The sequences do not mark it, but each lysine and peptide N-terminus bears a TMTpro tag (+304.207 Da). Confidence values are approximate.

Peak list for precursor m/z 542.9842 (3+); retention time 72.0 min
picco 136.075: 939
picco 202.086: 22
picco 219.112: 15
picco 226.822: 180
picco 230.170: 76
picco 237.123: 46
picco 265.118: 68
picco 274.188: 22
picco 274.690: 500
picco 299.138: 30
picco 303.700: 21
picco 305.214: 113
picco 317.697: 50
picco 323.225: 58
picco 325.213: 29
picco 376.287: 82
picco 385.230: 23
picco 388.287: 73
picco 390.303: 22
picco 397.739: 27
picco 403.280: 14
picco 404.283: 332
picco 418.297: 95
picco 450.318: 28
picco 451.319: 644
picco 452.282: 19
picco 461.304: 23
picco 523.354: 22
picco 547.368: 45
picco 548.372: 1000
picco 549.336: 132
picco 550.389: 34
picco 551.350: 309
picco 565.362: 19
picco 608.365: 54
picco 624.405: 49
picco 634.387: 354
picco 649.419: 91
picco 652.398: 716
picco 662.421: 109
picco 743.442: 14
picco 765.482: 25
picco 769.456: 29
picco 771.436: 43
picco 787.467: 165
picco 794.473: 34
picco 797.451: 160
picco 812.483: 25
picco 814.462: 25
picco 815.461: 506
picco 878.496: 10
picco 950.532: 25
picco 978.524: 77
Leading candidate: VFTYYTPK
How sure: 99%
Theoretical neutral mass: 1625.9314 Da
Error: -0.4 ppm
Order taken from the database: none
Identified fragments: y2 = 548.372; imm(Y) = 136.075; b3 = 652.398; y1 = 451.319; b4 = 815.461; y2++ = 274.690; b3-H2O = 634.387; b1 = 404.283; b2 = 551.350; a4 = 787.467; b4-H2O = 797.451; cleaved tag = 305.214; y3 = 649.419; a1 = 376.287; b5 = 978.524; TY internal = 265.118; a3 = 624.405; TY-CO internal = 237.123; y4-H2O = 794.473; y3++ = 325.213; y4-H2O++ = 397.739; y4 = 812.483; a5 = 950.532; a2 = 523.354

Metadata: Digestion protease: trypsin. The mass spectrometer was Orbitrap Fusion Lumos.